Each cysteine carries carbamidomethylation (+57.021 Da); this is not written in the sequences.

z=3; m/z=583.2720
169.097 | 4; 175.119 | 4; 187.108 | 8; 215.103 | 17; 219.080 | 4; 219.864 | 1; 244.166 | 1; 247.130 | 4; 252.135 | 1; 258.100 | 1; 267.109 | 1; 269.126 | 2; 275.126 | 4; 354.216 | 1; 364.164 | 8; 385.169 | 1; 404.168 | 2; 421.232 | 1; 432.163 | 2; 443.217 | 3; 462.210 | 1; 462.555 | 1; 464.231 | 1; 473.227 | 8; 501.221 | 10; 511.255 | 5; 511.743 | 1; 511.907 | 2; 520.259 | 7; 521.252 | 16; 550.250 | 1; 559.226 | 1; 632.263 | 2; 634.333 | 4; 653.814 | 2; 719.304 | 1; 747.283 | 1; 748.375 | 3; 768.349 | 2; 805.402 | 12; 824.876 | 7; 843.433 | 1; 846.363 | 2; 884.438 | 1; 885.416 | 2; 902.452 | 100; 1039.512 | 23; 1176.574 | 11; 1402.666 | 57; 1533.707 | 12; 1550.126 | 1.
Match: VDMPEHHPGNLGGTMR
ID confidence: 99%
Lower-ranked matches: -
Molecular formula: C72H114N24O23S2
Calculated mass: 1746.7930 Da
From protein: CTP synthase (LOC113507725, A0A7E5X1B5)
Position in protein: 438-453
Precursor neutral mass: 1746.794 Da
Peptide ends: one end was not made by the enzyme
Order not fixed by the main ion series: P4-E5, G13-M15
Interpreted peaks:
169.097 | 4 <?>; 175.119 | 4 <y1+>; 187.108 | 8 <a2+>; 215.103 | 17 <b2+>; 219.080 | 4 <?>; 219.864 | 1 <?>; 244.166 | 1 <?>; 247.130 | 4 <HH-CO internal>; 252.135 | 1 <?>; 258.100 | 1 <?>; 267.109 | 1 <EH internal>; 269.126 | 2 <PGN internal>; 275.126 | 4 <HH internal>; 354.216 | 1 <?>; 364.164 | 8 <PEH internal>; 385.169 | 1 <?>; 404.168 | 2 <EHH internal>; 421.232 | 1 <?>; 432.163 | 2 <?>; 443.217 | 3 <y9-NH3++>; 462.210 | 1 <?>; 462.555 | 1 <?>; 464.231 | 1 <y4+>; 473.227 | 8 <?>; 501.221 | 10 <PEHH internal>; 511.255 | 5 <y10-H2O++>; 511.743 | 1 <y10-NH3++>; 511.907 | 2 <y14+++>; 520.259 | 7 <y10++>; 521.252 | 16 <y5+>; 550.250 | 1 <y15+++>; 559.226 | 1 <?>; 632.263 | 2 <?>; 634.333 | 4 <y6+>; 653.814 | 2 <?>; 719.304 | 1 <?>; 747.283 | 1 <?>; 748.375 | 3 <y7+>; 768.349 | 2 <?>; 805.402 | 12 <y8+>; 824.876 | 7 <y15++>; 843.433 | 1 <?>; 846.363 | 2 <b7+>; 884.438 | 1 <y9-H2O+>; 885.416 | 2 <y9-NH3+>; 902.452 | 100 <y9+>; 1039.512 | 23 <y10+>; 1176.574 | 11 <y11+>; 1402.666 | 57 <y13+>; 1533.707 | 12 <y14+>; 1550.126 | 1 <?>.

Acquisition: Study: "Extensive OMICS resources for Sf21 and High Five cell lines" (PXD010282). Species listed for the study: Spodoptera frugiperda and Trichoplusia ni. The sample: strain: High Five; material: cells; extract: tryptic peptides, high pH reversed-phase prefractionated; method: MaxQuant Andromeda peak list, HCD FTMS. Proteolysis: trypsin. Multiply charged fragments may be listed at their singly charged m/z, since the data were charge-deconvoluted.